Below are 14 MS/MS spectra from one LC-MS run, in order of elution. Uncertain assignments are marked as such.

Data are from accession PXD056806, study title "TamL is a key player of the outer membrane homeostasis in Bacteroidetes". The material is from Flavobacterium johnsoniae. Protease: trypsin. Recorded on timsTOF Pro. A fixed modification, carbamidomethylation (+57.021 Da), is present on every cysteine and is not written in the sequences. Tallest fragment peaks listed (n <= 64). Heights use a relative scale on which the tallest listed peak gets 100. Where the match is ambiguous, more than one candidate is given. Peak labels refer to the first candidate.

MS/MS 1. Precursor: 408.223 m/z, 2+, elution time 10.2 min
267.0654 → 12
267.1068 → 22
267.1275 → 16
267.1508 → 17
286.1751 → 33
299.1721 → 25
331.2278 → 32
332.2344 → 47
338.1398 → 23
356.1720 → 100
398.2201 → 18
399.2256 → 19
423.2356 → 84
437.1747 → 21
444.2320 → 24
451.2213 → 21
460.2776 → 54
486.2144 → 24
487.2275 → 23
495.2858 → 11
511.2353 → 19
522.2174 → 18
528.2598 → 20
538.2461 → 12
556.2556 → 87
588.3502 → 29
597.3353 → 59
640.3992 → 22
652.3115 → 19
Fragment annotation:
- y4+, 460.28
- y5+ +H, 597.34
- y5++, 299.17
- b3+ +FAH, 356.17
- b5+ +EA, 556.26
- b5-H2O+, 538.25
- a5+, 528.26
- int(HE), 267.11
Suggested sequence: FAHEAIK 98%
Formula: C38H58N10O10
Explained intensity: 42%
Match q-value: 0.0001
Source protein: Polyribonucleotide nucleotidyltransferase (pnp, A5FJZ1)

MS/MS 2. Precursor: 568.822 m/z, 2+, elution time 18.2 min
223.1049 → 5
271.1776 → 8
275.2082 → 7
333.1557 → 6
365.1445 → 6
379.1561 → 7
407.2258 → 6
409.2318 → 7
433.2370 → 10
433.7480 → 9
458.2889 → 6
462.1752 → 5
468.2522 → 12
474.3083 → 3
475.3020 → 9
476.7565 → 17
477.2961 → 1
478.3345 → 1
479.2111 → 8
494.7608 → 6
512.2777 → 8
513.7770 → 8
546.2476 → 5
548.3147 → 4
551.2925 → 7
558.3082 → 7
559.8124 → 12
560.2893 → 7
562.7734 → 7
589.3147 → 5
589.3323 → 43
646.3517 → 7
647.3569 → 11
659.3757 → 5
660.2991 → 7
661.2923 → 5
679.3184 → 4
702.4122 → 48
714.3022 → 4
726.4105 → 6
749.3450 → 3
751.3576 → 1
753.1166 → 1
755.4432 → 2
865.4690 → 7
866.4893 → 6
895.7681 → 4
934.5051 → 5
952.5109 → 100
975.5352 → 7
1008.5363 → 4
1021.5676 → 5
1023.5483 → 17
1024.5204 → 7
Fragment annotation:
- y2+ +KK, 275.21
- y4+ +QA, 474.31
- y5+ +D, 589.33
- y6+ +I, 702.41
- y7+ +Y, 865.47
- y7++, 433.24
- y8+ +S, 952.51
- y8++, 476.76
- y9+ +A, 1023.55
- y9++, 512.28
- b5+, 548.31
- y8-H2O+, 934.51
- y8-NH3++, 468.25
- precursor-H2O++, 559.81
- int(SYID), 479.21
Suggested sequence: LASYIDQAKK 99%
Formula: C51H85N13O16
Explained intensity: 58%
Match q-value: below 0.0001

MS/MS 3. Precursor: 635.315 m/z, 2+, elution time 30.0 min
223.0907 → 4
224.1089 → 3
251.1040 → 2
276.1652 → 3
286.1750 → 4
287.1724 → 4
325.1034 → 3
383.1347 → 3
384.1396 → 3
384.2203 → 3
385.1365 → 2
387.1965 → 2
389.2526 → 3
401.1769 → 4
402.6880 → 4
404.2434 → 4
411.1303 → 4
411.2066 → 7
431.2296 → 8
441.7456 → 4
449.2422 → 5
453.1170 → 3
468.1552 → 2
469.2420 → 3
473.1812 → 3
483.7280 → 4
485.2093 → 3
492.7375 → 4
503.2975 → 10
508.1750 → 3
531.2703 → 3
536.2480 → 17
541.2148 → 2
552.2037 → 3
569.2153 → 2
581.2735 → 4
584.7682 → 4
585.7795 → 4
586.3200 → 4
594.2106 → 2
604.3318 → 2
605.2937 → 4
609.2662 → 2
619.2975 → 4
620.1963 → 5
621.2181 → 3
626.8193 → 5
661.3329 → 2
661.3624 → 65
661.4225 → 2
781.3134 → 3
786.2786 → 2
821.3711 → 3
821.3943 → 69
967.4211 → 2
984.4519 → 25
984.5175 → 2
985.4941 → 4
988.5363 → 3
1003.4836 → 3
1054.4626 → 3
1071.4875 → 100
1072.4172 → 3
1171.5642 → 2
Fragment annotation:
- y2+ +TR, 276.17
- y3+ +L, 389.25
- y4+ +N, 503.30
- y5+ +T, 604.33
- y6+ +G, 661.36
- y7+ +C, 821.39
- y7++, 411.21
- y8+ +Y, 984.45
- y8++, 492.74
- y9+ +S, 1071.49
- y9++, 536.25
- y10++ +V, 585.78
- b3+ +VVS, 286.18
- b4+ +Y, 449.24
- b5+ +C, 609.27
- y5-H2O+, 586.32
- y7-NH3++, 402.69
- y8-NH3+, 967.42
- y8-H2O++, 483.73
- y9-NH3+, 1054.46
- b4-H2O+, 431.23
- a5+, 581.27
- int(SY), 251.10
- int(SYC), 411.13
- int(SYCG), 468.16
Suggested sequence: VVSYCGTNLTR 99%
Formula: C53H88N16O18S
Explained intensity: 75%
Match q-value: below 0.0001
Source protein: DNA polymerase III subunit gamma/tau (dnaX, A0A1M5UIV5)

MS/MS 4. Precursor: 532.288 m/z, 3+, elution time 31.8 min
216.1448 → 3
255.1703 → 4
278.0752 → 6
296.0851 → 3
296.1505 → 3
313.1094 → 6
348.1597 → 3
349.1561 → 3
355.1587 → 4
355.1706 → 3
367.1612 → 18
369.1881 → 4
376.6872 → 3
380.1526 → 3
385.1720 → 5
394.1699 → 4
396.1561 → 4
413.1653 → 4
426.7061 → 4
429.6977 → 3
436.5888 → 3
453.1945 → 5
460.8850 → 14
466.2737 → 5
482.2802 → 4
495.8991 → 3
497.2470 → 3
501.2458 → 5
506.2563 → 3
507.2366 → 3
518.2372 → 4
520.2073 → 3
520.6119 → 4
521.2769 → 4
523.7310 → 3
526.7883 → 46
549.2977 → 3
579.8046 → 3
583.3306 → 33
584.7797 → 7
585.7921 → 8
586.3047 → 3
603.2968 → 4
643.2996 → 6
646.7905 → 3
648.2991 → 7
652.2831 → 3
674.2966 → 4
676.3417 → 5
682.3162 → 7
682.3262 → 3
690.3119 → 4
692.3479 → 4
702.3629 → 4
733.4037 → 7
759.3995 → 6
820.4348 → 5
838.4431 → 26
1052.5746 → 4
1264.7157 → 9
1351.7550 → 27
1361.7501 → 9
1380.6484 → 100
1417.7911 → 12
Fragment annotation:
- y3+ +YKR, 466.27
- y6+ +EKD, 838.44
- y8+ +TL, 1052.57
- y8++, 526.79
- y9++ +I, 583.33
- y10+ +V, 1264.72
- y11+ +S, 1351.76
- y12++ +N, 733.40
- y6-H2O+, 820.43
- b3-H2O+, 313.11
- b4-NH3+, 413.17
- b12-NH3++, 702.36
Suggested sequence: ENSVITLEKDYKR 99%
Formula: C69H115N19O24
Explained intensity: 34%
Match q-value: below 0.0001

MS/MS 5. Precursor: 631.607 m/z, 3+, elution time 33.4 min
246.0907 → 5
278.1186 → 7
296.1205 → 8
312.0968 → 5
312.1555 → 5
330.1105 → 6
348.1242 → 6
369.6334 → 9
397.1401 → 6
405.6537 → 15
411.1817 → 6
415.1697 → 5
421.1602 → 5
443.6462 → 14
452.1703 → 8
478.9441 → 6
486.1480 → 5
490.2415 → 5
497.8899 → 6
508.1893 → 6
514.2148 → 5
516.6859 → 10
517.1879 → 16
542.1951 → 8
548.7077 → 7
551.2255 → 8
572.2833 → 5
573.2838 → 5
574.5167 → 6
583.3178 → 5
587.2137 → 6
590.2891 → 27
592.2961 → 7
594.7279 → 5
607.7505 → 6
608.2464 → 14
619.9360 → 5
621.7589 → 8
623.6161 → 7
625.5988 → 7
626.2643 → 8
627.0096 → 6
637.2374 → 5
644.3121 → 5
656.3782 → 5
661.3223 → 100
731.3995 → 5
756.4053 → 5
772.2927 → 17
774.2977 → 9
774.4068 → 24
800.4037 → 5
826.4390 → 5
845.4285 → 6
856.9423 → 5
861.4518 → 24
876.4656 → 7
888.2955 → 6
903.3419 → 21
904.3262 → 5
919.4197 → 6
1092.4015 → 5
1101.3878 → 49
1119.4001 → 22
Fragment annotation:
- y5+, 590.29
- y6+ +A, 661.32
- y7+ +L, 774.41
- y8+ +S, 861.45
- b3+ +CLH, 411.18
- b6+ +CSN, 772.29
- b7+ +M, 903.34
- b7++, 452.17
- b8++ +E, 516.69
- b9+ +S, 1119.40
- y5-H2O+, 572.28
- y6-NH3+, 644.31
- y7-H2O+, 756.41
- b7-NH3++, 443.65
- b9-H2O+, 1101.39
- b10-H2O++, 607.75
- precursor-H2O+++, 625.60
- int(NM), 246.09
- int(MES-H2O), 330.11
- int(MES), 348.12
Suggested sequence: CLHCSNMESLATNAER 90%
Formula: C73H121N25O28S3
Explained intensity: 56%
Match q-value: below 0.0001
Source protein: Ribonuclease R (rnr, A0A1M5HMR3)

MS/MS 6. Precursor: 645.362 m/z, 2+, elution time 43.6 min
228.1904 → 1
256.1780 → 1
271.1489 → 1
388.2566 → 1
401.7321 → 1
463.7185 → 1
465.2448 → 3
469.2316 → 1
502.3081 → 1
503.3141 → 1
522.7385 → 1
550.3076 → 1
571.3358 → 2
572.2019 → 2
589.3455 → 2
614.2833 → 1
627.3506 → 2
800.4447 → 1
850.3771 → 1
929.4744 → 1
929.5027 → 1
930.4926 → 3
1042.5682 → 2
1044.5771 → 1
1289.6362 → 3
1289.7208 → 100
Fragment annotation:
- b2+ +RV, 256.18
- b4+ +VF, 502.31
- b5+ +S, 589.35
- b7+ +PN, 800.44
- b8+ +E, 929.47
- b8++, 465.24
- b9+ +L, 1042.57
- b5-H2O+, 571.34
- precursor+, 1289.72
Suggested sequence: RVVFSPNELTK 90%
Formula: C58H96N16O17
Explained intensity: 82%
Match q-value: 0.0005

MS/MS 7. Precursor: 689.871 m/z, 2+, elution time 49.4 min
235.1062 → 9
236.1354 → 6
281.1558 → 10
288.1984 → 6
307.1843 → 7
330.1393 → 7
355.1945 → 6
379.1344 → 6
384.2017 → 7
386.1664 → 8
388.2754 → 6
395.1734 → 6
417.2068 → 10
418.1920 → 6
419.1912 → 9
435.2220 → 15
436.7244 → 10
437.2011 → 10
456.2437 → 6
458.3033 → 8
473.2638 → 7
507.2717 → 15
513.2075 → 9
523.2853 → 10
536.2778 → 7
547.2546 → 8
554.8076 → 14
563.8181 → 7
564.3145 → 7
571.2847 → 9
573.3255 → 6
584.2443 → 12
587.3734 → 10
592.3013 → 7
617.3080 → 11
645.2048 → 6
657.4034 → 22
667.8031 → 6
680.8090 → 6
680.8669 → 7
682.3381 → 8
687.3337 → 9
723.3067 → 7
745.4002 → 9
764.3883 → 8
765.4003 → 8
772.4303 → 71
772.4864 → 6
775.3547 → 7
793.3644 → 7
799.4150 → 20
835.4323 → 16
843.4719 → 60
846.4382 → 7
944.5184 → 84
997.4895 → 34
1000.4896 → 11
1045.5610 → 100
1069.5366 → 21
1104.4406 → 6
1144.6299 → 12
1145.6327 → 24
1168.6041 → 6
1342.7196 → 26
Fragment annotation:
- y2+ +IR, 288.20
- y4+ +AV, 458.30
- y6+ +AQ, 657.40
- y7+ +D, 772.43
- y8+ +A, 843.47
- y9+ +T, 944.52
- y10+ +T, 1045.56
- y10++, 523.29
- y11+ +V, 1144.63
- b2+ +YA, 235.11
- b4+ +VT, 435.22
- b5+ +T, 536.28
- b8+ +ADA, 793.36
- y11-H2O++, 563.82
- y11-NH3++, 564.31
- b4-H2O+, 417.21
- b8-H2O+, 775.35
- precursor-H2O++, 680.87
- int(ADAQ), 386.17
Suggested sequence: YAVTTADAQAVIR 99%
Formula: C60H99N17O20
Explained intensity: 50%
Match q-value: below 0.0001
Source protein: Cobalt-zinc-cadmium resistance protein CzcA (SAMN05444388_10749, A0A1M5QJB6)

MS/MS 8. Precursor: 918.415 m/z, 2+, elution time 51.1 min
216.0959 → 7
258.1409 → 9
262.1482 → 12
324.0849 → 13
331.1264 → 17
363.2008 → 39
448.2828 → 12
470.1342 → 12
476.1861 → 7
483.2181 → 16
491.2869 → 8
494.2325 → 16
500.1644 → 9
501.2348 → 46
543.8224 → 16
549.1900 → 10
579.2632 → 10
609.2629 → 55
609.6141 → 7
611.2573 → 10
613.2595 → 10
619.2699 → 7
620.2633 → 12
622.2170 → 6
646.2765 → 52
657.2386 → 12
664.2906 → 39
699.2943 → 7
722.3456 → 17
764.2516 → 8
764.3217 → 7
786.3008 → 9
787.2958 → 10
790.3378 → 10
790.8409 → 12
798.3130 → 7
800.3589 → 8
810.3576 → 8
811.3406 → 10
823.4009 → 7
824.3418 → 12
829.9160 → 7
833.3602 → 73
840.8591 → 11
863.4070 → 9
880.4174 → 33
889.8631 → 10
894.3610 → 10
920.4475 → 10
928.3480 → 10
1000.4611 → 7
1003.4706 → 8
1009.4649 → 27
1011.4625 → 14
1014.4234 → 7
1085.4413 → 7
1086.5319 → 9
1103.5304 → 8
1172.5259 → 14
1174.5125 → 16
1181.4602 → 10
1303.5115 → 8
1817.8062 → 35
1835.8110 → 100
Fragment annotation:
- y2+ +SR, 262.15
- y3+ +T, 363.20
- y4+ +M, 494.23
- y5+ +D, 609.26
- y6+ +I, 722.35
- y7+ +T, 823.40
- y8+ +G, 880.42
- y9+ +E, 1009.46
- y10+ +Y, 1172.53
- y14++, 833.36
- b3+ +AVS, 258.14
- b5+ +QD, 501.23
- b6+ +Y, 664.29
- y8-NH3+, 863.41
- y14-H2O++, 824.34
- b5-H2O+, 483.22
- b6-H2O+, 646.28
- precursor+, 1835.81
- int(SQ), 216.10
- int(SQD), 331.13
Suggested sequence: AVSQDYYEGTIDMTSR 99%
Formula: C77H118N20O30S
Explained intensity: 57%
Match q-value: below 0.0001
Source protein: Ribonuclease R (rnr, A0A1M5HMR3)

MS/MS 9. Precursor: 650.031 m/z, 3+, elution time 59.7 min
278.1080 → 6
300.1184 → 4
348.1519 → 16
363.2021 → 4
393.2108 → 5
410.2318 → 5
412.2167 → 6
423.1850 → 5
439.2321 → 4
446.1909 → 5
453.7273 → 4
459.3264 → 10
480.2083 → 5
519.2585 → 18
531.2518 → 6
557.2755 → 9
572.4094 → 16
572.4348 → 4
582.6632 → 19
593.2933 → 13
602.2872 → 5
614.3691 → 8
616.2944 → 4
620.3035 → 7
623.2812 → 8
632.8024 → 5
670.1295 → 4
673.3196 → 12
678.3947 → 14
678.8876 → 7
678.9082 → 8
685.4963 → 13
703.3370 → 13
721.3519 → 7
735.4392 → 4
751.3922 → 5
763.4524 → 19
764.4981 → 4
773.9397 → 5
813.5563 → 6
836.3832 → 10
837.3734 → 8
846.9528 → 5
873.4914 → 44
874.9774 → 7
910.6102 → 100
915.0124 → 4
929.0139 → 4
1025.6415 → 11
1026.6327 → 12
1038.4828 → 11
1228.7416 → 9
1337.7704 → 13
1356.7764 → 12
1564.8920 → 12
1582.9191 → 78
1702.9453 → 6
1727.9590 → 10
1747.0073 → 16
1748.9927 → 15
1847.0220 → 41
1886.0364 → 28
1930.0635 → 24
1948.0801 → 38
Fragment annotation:
- y4+, 459.33
- y5+ +L, 572.41
- y6+ +L, 685.50
- y7+ +Q, 813.56
- y8+ +P, 910.61
- y9+ +D, 1025.64
- y11++ +TT, 614.37
- y12++ +Q, 678.39
- y14++ +GL, 763.45
- y15+ +G, 1582.92
- y16++ +Y, 873.49
- y16+++, 582.66
- y17+ +T, 1847.02
- b4+, 423.19
- b5+ +G, 480.21
- b6+ +L, 593.29
- b7+ +Q, 721.35
- b10+ +TTD, 1038.48
- y12-H2O+, 1337.77
- y15-H2O+, 1564.89
- y16-H2O+, 1727.96
- y17-H2O++, 915.01
- b3-H2O+, 348.15
- b7-H2O+, 703.34
- precursor+, 1948.08
- int(QTTD), 446.19
Suggested sequence: TTYGGLQTTDPQLLALKK 99%
Formula: C87H146N22O28
Explained intensity: 63%
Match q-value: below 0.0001
Source protein: Iron complex outermembrane recepter protein (SAMN05444388_113106, A0A1M5UDH3)

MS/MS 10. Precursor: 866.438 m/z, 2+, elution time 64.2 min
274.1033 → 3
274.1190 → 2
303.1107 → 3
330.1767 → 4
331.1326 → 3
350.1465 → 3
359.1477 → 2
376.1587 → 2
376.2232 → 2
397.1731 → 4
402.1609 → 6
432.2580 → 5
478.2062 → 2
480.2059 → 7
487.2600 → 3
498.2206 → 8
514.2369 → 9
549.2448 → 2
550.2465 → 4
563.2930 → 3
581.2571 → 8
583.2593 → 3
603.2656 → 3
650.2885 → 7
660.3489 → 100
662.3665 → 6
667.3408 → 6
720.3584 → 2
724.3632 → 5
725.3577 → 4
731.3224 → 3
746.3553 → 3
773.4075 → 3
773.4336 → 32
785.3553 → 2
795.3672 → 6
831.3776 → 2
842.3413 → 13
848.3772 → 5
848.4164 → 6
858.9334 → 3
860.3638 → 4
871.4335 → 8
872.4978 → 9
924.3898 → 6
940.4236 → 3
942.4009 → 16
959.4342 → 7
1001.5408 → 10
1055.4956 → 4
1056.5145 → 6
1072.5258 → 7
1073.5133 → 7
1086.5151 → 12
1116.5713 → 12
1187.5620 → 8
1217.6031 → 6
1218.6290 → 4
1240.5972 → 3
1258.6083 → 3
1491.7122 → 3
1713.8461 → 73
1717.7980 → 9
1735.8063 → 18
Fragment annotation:
- y4+, 432.26
- y5+ +M, 563.29
- y6+ +P, 660.35
- y7+ +L, 773.43
- y8+ +V, 872.50
- y9+ +E, 1001.54
- y10+ +D, 1116.57
- y11+ +T, 1217.60
- b7+, 731.32
- b8+ +E, 860.36
- b9+ +V, 959.43
- b10+ +L, 1072.53
- b4-NH3+, 397.17
- b5-NH3+, 498.22
- b8-H2O+, 842.34
- b9-NH3+, 942.40
- b10-NH3+, 1055.50
- int(DGT), 274.10
Suggested sequence: QIDGTTDEVLPMGSIR 99%
Formula: C72H122N20O27S
Explained intensity: 45%
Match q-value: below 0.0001
Source protein: Transketolase (SAMN05444388_10326, A0A1M7E1N8)

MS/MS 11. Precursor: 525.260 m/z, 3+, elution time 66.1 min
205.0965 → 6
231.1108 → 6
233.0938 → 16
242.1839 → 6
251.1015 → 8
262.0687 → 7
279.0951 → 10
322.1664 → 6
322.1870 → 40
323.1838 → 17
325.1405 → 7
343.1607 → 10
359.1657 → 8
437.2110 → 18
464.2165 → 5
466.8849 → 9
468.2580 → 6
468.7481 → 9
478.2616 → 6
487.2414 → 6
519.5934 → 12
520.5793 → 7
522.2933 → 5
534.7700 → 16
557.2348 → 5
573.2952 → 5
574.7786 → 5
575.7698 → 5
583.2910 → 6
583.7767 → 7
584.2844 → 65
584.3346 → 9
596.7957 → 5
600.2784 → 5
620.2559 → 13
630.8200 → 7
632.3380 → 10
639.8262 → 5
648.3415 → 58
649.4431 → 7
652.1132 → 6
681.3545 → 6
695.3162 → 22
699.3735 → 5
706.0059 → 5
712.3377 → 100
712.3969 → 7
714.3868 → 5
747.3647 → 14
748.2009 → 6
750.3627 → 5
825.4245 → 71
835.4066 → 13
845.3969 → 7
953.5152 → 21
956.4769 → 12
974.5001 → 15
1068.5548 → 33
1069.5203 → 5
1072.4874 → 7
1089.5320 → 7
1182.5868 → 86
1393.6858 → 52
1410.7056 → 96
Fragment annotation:
- y2+ +FR, 322.19
- y3+ +D, 437.21
- y4+ +F, 584.28
- y5+ +Q, 712.34
- y6+ +I, 825.42
- y7+ +K, 953.52
- y8+ +D, 1068.55
- y8++, 534.77
- y9+ +N, 1182.59
- y10++ +L, 648.34
- y11+ +D, 1410.71
- b2+ +YD, 279.10
- y5-NH3+, 695.32
- y7-H2O++, 468.26
- y7-NH3++, 468.75
- y9-NH3++, 583.29
- y10-NH3++, 639.83
- y11-NH3+, 1393.69
- b7-NH3+, 845.40
- b8-NH3++, 487.24
- a2+, 251.10
- precursor-NH3+++, 519.59
- int(KI), 242.18
- int(DLN), 343.16
Suggested sequence: YDLNDKIQFDFR 99%
Formula: C72H104N18O22
Explained intensity: 71%
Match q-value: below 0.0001
Source protein: Putative porin (SAMN05444388_11364, A0A1M5UA42)

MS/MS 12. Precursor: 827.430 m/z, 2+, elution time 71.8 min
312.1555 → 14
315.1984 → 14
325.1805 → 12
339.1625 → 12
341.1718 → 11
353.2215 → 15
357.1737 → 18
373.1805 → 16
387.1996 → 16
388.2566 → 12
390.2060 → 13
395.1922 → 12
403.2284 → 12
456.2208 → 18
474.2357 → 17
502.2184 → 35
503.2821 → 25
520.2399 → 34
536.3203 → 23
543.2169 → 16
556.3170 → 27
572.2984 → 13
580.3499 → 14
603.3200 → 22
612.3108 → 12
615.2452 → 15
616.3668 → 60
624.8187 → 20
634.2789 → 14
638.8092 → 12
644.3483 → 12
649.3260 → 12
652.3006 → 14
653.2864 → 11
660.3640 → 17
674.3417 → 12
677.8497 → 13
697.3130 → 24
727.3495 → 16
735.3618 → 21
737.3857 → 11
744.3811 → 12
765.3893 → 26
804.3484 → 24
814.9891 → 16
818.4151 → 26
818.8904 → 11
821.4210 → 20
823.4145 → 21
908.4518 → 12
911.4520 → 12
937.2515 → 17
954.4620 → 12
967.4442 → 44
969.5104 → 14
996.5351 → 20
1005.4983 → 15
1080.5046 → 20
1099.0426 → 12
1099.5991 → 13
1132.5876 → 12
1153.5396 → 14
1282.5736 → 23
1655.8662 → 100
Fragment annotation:
- y3+ +LQK, 388.26
- y4+ +D, 503.28
- y5+ +I, 616.37
- b3+ +EIN, 357.17
- b4+ +Y, 520.24
- b3-H2O+, 339.16
- precursor-H2O++, 818.42
Suggested sequence: EINYIQNYIDLQK 90%
Formula: C75H116N18O24
Explained intensity: 15%
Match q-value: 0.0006

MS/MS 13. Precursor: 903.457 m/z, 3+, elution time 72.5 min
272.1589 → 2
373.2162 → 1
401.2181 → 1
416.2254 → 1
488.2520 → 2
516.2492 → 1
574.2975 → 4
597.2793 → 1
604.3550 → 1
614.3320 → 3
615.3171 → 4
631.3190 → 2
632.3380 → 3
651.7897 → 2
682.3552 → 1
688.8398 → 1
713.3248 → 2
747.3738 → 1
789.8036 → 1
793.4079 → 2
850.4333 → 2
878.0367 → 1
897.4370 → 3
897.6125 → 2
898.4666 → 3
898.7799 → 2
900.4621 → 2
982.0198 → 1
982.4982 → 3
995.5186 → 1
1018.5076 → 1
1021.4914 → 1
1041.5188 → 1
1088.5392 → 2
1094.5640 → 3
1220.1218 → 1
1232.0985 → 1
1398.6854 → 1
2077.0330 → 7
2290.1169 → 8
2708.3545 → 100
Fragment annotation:
- y6+, 574.30
- y10+, 1018.51
- y12++ +DK, 631.32
- y15++ +PLN, 793.41
- y16++ +N, 850.43
- y19+ +DYV, 2077.03
- y20++ +V, 1088.54
- y21+ +N, 2290.12
- b3+ +LGT, 272.16
- b6+ +FNV, 632.34
- b7+ +D, 747.37
- b23++, 1232.10
- b4-H2O+, 401.22
- b5-NH3+, 516.25
- b6-H2O+, 614.33
- b6-NH3+, 615.32
- precursor-H2O+++, 897.44
Suggested sequence: LGTFNVDYVNPLNDKTTLEAGAEAR 90%
Formula: C118H186N32O41
Explained intensity: 26%
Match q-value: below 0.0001
Source protein: Outer membrane receptor for ferrienterochelin and colicins (SAMN05444388_103236, A0A1M5KW87)

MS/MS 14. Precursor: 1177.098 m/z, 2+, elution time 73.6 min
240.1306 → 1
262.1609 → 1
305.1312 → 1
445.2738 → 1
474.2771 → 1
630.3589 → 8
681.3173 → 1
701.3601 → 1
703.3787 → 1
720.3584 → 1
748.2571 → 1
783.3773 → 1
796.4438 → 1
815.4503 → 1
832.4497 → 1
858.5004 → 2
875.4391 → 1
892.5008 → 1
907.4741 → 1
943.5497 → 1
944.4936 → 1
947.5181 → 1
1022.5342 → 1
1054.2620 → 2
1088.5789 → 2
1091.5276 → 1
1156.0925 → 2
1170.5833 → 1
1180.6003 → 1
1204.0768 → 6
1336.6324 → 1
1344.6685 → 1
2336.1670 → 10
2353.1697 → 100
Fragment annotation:
- y4+, 445.27
- y6+ +GQ, 630.36
- y12+, 1336.63
- b8+, 832.45
- b11+ +QGY, 1180.60
- b3-H2O+, 240.13
- b7-H2O+, 701.36
- precursor+, 2353.17
Suggested sequence: ASVLSFNLQGYSNDQVGQALNK 60%